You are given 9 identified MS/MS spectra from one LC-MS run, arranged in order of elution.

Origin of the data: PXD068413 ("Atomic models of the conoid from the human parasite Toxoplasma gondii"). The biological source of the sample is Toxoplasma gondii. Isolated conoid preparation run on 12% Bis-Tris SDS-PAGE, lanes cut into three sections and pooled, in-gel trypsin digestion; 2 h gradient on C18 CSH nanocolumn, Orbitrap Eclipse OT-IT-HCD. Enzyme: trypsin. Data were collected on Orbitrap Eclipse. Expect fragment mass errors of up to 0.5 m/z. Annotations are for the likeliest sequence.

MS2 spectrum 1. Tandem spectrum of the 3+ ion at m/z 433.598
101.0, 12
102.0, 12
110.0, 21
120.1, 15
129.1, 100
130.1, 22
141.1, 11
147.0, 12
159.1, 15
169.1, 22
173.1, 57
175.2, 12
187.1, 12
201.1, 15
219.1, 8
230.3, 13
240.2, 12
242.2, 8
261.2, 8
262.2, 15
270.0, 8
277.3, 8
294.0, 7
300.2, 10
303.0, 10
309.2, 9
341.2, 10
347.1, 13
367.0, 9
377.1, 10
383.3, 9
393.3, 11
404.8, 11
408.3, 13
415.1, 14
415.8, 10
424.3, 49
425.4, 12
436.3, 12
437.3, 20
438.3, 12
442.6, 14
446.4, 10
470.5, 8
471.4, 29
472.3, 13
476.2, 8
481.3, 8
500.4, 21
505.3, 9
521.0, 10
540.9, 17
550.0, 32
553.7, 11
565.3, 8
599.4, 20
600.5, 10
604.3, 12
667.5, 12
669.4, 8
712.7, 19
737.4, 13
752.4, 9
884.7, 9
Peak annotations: 175.2: y1+ | 303.0: y2+ | 471.4: y4+ | 712.7: y6+ | 884.7: y8+ | 500.4: y9++ | 550.0: y10++ | 201.1: b2+ | 300.2: b3+ | 294.0: b6++ | 173.1: a2+ | 415.1: b4+ or b8++ | 599.4: y5+ or y11++
Best candidate: TVVDATLKPAKR
Conf.: 99%
Theoretical neutral mass: 1297.7718 Da | Matched intensity: 26% | Bond coverage: 7 of 11 | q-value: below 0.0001 | Residues the ladder does not order: T1-V2, A5-T6, L7-K8, P9-A10

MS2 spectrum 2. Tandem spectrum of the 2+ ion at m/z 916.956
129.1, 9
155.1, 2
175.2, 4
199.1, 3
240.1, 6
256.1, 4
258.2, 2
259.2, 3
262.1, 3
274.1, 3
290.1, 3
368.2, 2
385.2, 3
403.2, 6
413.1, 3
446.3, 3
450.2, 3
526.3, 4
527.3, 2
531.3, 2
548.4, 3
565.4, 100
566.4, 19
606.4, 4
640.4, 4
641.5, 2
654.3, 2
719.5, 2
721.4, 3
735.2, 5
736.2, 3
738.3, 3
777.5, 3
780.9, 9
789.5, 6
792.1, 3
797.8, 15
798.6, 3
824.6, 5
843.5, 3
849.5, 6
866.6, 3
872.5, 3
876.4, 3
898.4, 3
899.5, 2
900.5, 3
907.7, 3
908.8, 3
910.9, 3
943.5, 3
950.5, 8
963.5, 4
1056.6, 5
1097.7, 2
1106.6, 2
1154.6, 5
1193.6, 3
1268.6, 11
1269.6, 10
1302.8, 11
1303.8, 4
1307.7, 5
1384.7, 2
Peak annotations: 175.2: y1+ | 565.4: y5+ | 777.5: y7+ | 1302.8: y12+ | 403.2: b4+ | 531.3: b5+ | 872.5: b8+ | 943.5: b9+ | 1056.6: b10+ | 1268.6: b12+ | 548.4: y5-NH3+ | 256.1: b3-H2O+ | 385.2: b4-H2O+ | 566.4: y5+ 13C | 1269.6: b12+ 13C | 1303.8: y12+ 13C
Best candidate: GSEEKPEDAIPDPPPVR
Conf.: 99%
Theoretical neutral mass: 1831.8952 Da | Matched intensity: 51% | Bond coverage: 7 of 16 | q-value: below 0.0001 | Residues the ladder does not order: G1-E4, P6-D8, P11-D12, P13-V16

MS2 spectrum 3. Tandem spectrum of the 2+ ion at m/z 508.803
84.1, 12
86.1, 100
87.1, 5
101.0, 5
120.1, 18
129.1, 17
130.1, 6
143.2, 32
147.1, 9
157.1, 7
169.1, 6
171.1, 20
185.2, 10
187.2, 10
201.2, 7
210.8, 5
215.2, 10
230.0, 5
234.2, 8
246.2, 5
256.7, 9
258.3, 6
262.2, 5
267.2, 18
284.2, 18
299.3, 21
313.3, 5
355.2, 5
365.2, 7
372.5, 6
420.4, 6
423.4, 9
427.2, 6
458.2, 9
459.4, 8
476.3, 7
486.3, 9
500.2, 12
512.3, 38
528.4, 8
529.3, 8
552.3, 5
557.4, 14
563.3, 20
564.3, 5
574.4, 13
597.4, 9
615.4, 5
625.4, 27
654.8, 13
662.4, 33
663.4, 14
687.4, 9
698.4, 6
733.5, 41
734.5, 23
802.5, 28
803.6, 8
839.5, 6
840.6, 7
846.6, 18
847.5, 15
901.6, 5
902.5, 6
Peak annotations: 147.1: y1+ | 234.2: y2+ | 476.3: y4+ | 563.3: y5+ | 662.4: y6+ | 733.5: y7+ | 846.6: y8+ | 171.1: b2+ | 284.2: b3+ | 355.2: b4+ | 129.1: y1-H2O+ | 458.2: y4-H2O+ | 143.2: a2+ | 500.2: precursor-H2O++ | 86.1: L/I immonium | 564.3: y5+ 13C | 663.4: y6+ 13C | 734.5: y7+ 13C
Best candidate: GLLAVSELSK
Conf.: 99%
Theoretical neutral mass: 1015.5914 Da | Matched intensity: 46% | Bond coverage: 7 of 9 | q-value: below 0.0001 | Residues the ladder does not order: G1-L2, E7-L8

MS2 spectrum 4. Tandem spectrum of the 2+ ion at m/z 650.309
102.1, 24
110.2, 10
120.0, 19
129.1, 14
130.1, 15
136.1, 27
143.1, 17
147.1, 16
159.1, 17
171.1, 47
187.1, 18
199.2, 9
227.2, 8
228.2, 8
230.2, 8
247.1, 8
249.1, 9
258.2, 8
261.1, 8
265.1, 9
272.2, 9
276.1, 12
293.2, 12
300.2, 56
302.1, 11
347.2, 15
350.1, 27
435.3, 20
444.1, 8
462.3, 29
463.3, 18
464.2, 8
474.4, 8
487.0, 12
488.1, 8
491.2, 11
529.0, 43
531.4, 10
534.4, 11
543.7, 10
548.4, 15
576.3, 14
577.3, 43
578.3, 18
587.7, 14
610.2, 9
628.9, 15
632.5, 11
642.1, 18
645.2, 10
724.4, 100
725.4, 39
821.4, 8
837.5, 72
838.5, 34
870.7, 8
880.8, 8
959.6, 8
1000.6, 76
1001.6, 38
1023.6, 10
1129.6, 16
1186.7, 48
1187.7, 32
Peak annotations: 147.1: y1+ | 347.2: y3+ | 462.3: y4+ | 577.3: y5+ | 724.4: y6+ | 837.5: y7+ | 1000.6: y8+ | 1129.6: y9+ | 1186.7: y10+ | 171.1: b2+ | 300.2: b3+ | 463.3: b4+ | 576.3: b5+ | 258.2: y2-H2O+ | 143.1: a2+ | 272.2: a3+ | 435.3: a4+ | 548.4: a5+ | 120.0: F immonium | 136.1: Y immonium | 578.3: y5+ 13C | 725.4: y6+ 13C | 1001.6: y8+ 13C | 1187.7: y10+ 13C
Best candidate: LGEYLFDDAEK
Conf.: 99%
Theoretical neutral mass: 1298.6030 Da | Matched intensity: 61% | Bond coverage: 9 of 10 | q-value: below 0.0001 | Residues the ladder does not order: A9-E10

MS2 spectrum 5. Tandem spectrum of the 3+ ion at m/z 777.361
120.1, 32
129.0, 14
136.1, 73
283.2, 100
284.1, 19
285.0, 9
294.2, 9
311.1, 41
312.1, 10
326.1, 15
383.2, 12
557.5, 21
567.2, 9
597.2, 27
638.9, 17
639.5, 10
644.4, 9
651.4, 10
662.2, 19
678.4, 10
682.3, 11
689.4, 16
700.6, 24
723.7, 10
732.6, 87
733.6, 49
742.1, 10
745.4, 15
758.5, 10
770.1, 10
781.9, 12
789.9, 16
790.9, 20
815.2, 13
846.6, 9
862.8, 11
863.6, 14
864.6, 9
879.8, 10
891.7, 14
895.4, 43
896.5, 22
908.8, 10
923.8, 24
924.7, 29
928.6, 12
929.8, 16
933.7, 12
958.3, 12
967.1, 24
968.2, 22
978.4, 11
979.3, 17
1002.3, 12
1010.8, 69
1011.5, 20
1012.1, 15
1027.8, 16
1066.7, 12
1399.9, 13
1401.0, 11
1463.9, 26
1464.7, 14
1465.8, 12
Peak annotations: 928.6: y8+ | 1463.9: y13+ | 732.6: y13++ | 789.9: y14++ | 846.6: y15++ | 895.4: y16++ | 597.2: y16+++ | 923.8: y17++ | 967.1: y18++ | 1010.8: y19++ | 311.1: b2+ | 862.8: b16++ | 283.2: a2+ | 120.1: F immonium | 136.1: Y immonium | 1464.7: y13+ 13C
Best candidate: YFSSGPLDPETAHGYTM[+15.9949]ELAK
Conf.: 90%
Theoretical neutral mass: 2329.0573 Da | Matched intensity: 46% | Bond coverage: 9 of 20 | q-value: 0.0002 | Residues the ladder does not order: Y1-F2, P9-H13, G14-T16, M17-K21

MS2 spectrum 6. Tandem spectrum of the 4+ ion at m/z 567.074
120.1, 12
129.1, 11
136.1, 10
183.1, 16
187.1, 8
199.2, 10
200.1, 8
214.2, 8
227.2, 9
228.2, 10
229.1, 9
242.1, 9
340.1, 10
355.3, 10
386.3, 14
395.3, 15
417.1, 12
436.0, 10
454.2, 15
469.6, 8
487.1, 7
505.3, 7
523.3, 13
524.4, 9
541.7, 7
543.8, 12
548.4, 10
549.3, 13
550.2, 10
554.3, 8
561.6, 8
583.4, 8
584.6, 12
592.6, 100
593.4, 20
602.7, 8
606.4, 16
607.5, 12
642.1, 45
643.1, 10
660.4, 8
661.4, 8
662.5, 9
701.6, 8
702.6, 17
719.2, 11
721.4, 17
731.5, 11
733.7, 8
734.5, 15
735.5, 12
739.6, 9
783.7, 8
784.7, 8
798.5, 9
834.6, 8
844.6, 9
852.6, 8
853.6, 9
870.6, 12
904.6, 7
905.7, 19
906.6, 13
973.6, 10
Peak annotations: 386.3: y4+ | 523.3: y5+ | 660.4: y6+ | 731.5: y7+ | 844.6: y8+ | 973.6: y9+ | 487.1: y9++ | 543.8: y10++ | 592.6: y11++ | 642.1: y12++ | 242.1: b2+ | 355.3: b3+ | 454.2: b4+ | 870.6: b8+ | 541.7: b10++ | 129.1: y1-H2O+ | 505.3: y5-H2O+ | 583.4: y11-H2O++ | 852.6: b8-H2O+ | 702.6: b13-H2O++ | 214.2: a2+
Best candidate: QLLVSTNNIVPLELAHHPAAK
Conf.: 99%
Theoretical neutral mass: 2264.2641 Da | Matched intensity: 42% | Bond coverage: 13 of 20 | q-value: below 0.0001 | Residues the ladder does not order: Q1-L2, S5-N8, P18-K21

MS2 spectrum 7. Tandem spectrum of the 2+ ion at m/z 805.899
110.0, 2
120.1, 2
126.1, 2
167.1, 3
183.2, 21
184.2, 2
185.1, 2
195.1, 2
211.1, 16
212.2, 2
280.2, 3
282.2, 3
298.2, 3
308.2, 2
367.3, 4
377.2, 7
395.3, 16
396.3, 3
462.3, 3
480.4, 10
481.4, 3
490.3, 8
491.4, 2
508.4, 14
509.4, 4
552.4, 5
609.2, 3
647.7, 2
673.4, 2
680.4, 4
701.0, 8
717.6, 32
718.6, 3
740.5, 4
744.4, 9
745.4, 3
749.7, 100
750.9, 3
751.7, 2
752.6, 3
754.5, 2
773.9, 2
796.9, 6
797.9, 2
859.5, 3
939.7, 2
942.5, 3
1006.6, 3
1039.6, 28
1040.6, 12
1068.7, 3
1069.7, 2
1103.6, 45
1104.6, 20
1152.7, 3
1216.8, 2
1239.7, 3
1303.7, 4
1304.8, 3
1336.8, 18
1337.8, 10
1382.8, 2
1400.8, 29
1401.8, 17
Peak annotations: 673.4: y5+ | 744.4: y6+ | 859.5: y7+ | 1006.6: y8+ | 1103.6: y9+ | 552.4: y9++ | 1216.8: y10+ | 1303.7: y11+ | 1400.8: y12+ | 701.0: y12++ | 749.7: y13++ | 211.1: b2+ | 308.2: b3+ | 395.3: b4+ | 508.4: b5+ | 752.6: b7+ | 1039.6: b10+ | 740.5: y13-H2O++ | 377.2: b4-H2O+ | 490.3: b5-H2O+ | 183.2: a2+ | 280.2: a3+ | 367.3: a4+ | 480.4: a5+ | 120.1: F immonium | 396.3: b4+ 13C | 509.4: b5+ 13C | 745.4: y6+ 13C | 1040.6: b10+ 13C | 1104.6: y9+ 13C | 1304.8: y11+ 13C | 1401.8: y12+ 13C
Best candidate: LPPSLPFDATSM[+15.9949]YR
Conf.: 99%
Theoretical neutral mass: 1609.7810 Da | Matched intensity: 75% | Bond coverage: 10 of 13 | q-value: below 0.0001 | Residues the ladder does not order: S11-R14

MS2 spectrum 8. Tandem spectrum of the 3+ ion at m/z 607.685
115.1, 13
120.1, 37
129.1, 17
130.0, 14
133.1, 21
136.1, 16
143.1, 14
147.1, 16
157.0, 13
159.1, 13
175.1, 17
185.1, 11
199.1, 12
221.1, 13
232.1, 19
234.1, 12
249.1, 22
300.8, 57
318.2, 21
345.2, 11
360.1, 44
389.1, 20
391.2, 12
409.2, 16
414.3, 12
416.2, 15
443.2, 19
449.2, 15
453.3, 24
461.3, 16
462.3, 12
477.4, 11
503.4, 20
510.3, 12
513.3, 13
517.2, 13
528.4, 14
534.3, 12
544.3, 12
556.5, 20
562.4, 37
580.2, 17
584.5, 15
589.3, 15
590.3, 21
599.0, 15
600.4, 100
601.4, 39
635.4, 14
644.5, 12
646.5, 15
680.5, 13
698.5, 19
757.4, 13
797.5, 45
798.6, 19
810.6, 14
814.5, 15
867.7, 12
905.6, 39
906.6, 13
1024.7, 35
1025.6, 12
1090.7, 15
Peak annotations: 175.1: y1+ | 232.1: y2+ | 345.2: y3+ | 416.2: y4+ | 503.4: y5+ | 600.4: y6+ | 300.8: y6++ | 814.5: y8+ | 1024.7: y10+ | 562.4: y11++ | 143.1: b2+ | 698.5: b7+ | 797.5: b8+ | 680.5: b7-H2O+ | 1090.7: b11-H2O+ | 115.1: a2+ | 513.3: y14+++ or y10++ | 136.1: Y immonium | 601.4: y6+ 13C | 798.6: b8+ 13C | 1025.6: y10+ 13C
Best candidate: AAAAYLHVPLTLPSALGR
Conf.: 99%
Theoretical neutral mass: 1820.0309 Da | Matched intensity: 43% | Bond coverage: 10 of 17 | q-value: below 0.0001 | Residues the ladder does not order: A3-H7, P9-L10, T11-L12

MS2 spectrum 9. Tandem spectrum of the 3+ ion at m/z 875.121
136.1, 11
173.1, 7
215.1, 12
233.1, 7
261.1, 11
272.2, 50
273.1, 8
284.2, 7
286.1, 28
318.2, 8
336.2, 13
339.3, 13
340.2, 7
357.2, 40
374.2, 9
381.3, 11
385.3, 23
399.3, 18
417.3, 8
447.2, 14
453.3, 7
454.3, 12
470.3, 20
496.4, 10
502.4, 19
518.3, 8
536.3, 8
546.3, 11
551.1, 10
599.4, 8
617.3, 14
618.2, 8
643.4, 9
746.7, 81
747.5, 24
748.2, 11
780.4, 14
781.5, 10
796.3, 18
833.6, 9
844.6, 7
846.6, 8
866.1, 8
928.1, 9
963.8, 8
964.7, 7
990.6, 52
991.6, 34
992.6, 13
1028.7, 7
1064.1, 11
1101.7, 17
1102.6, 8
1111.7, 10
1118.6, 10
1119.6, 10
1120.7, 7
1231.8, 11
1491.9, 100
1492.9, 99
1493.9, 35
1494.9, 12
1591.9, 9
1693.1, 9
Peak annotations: 381.3: y3+ | 496.4: y4+ | 643.4: y5+ | 780.4: y6+ | 447.2: y7++ | 990.6: y8+ | 1118.6: y9+ | 1231.8: y10+ | 1491.9: y12+ | 746.7: y12++ | 796.3: y13++ | 846.6: y14++ | 928.1: y15++ | 963.8: y16++ | 215.1: b2+ | 272.2: b3+ | 385.3: b4+ | 866.1: b16++ | 1101.7: y9-NH3+ | 357.2: a4+ | 136.1: Y immonium | 991.6: y8+ 13C | 1102.6: y9-NH3+ 13C | 1492.9: y12+ 13C
Best candidate: VDGLLAEAYTVPYLQPLHFDYAK
Conf.: 99%
Theoretical neutral mass: 2622.3370 Da | Matched intensity: 59% | Bond coverage: 16 of 22 | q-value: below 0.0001 | Residues the ladder does not order: V1-D2, L5-E7, P12-Y13, Y21-K23